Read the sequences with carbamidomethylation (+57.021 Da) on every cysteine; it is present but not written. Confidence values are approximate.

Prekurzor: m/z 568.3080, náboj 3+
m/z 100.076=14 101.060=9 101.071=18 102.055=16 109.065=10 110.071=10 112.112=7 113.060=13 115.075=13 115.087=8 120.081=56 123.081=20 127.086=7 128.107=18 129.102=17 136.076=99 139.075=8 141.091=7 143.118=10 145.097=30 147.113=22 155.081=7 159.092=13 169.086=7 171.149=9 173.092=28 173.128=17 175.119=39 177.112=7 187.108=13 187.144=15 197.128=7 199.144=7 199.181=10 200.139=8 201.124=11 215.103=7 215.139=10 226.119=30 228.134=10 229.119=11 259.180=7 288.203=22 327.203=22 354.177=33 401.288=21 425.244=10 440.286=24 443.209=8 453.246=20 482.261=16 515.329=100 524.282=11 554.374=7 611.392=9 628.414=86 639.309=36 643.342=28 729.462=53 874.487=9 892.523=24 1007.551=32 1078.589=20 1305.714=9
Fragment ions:
y1 +R 175.119
y2 +L 288.203
y3 +L 401.288
y4 +N 515.329
y5 +L 628.414
y6 +T 729.462
y7 +Y 892.523
y8 +D 1007.551
y9 +A 1078.589
y11 +QV 1305.714
b2 +AT 173.092
y5-NH3 611.392
b2-H2O 155.081
a2 145.097
internal-TL-CO 187.144
internal-TL-H2O 197.128
internal-QV-CO 200.139
internal-TL 215.139
internal-PQ 226.119
internal-QV 228.134
internal-PQQ 354.177
internal-PQQV 453.246
internal-PQQVA 524.282
internal-PQQVAD 639.309
Q immonium 101.071
Y immonium 136.076
Possible identities:
* ATPQQVADYTLNLLR (very strong, 99%)
Molecular formula: C75H123N21O24
Precursor mass error: -1.7 ppm
Backbone bonds with an ion: 11 of 14
Neutral mass: 1701.902 Da

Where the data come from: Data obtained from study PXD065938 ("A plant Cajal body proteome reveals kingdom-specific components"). Taxon: Nicotiana benthamiana. Digestion protease: trypsin. The peak lists were processed by MaxQuant, which moves fragments of known charge to their 1+ m/z.